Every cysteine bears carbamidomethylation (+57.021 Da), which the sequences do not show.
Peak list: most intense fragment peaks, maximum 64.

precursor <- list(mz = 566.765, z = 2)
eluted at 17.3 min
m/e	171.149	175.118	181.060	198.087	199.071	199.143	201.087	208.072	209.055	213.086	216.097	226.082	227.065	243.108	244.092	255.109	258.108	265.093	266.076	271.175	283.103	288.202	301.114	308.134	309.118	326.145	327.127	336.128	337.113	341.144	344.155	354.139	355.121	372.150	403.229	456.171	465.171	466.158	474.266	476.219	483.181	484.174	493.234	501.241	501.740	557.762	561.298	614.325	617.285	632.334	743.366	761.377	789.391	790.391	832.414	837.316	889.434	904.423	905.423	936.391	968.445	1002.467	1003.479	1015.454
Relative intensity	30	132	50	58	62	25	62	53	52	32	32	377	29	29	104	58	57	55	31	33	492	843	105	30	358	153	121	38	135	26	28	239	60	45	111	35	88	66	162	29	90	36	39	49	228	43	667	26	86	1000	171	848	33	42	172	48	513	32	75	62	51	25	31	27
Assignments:
- y1, 175.12
- AE internal, 201.09
- a2, 216.10
- b2-H2O, 226.08
- b2-NH3, 227.07
- NGA internal, 243.11
- b2, 244.09
- GAE internal, 258.11
- y2-NH3, 271.18
- b3-H2O, 283.10
- y2, 288.20
- b3, 301.11
- a4, 344.16
- b4-H2O, 354.14
- b4-NH3, 355.12
- b4, 372.15
- y3, 403.23
- y4, 474.27
- b5-H2O, 483.18
- y10-H2O^2+, 493.23
- parent-H2O^2+, 557.76
- y5, 561.30
- y6-H2O, 614.33
- y6, 632.33
- y7-H2O, 743.37
- y7, 761.38
- y8, 832.41
- y9, 889.43
- y10, 1003.48
Proposed peptide: ENGAEASADLR
Chance of being right: 0.99
Modifications: none
Molecular formula: C44H73N15O20
Calculated monoisotopic mass: 1131.5156 Da
Matched intensity: 73%
Backbone bonds with an ion: 10 of 10
From protein: Moesin (MSN, P26038)
Protein positions: 485-495
Organism: Homo sapiens
Measured neutral mass: 1131.515 Da

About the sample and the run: Derived from Homo sapiens. Protein amino groups acetylated, ubiquitin removed by USP2 catalytic core, freed lysine amines chemically tagged; ubiquitinated peptides isolated by COFRADIC fractionation; LC-MS/MS on Q Exactive. Sample conditions: run type: fraction series; strain: Jurkat; material: cell lysate; extract: ubiquitinated peptides (COFRADIC enrichment); method: Q Exactive. Peptide fragmentation: HCD.